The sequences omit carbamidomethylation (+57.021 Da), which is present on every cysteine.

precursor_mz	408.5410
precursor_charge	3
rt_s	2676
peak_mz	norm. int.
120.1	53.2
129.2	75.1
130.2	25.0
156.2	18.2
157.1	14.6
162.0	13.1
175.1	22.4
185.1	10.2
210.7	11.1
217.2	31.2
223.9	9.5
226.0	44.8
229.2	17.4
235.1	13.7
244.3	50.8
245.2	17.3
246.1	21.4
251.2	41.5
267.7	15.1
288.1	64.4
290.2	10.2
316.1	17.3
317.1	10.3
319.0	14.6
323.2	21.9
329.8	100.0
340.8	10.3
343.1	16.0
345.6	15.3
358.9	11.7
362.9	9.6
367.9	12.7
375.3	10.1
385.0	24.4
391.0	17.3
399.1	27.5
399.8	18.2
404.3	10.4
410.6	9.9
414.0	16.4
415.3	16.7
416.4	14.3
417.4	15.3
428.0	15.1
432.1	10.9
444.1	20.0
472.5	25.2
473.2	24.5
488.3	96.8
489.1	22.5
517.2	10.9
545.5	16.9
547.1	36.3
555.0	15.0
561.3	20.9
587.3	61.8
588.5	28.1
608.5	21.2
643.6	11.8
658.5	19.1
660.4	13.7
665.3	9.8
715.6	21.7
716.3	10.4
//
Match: MFDDKVAELR
Match confidence: 0.99
Molecular formula: C53H86N14O17S
Precursor error: -0.4 ppm
Explained intensity: 30%
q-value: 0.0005
Residues the ladder does not order: F2-K5
Labelled peaks: F immonium at 120.1; y1 at 175.1; a2 at 251.2; y2 at 288.1; b7 2+ at 404.3; y3 at 417.4; y4 at 488.3; y4 13C at 489.1; y9 2+ at 547.1; y5 at 587.3; y5 13C at 588.5

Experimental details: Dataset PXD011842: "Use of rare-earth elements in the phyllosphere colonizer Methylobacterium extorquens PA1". The sample comes from Methylorubrum extorquens PA1. The sample: strain: PA1; material: bacterial cells; setting: in planta (Arabidopsis thaliana phyllosphere). The enzyme used for digestion was trypsin. Spectra from Orbitrap Fusion, fragmentation method HCD. MS2 resolution: low (0.5 m/z tolerance).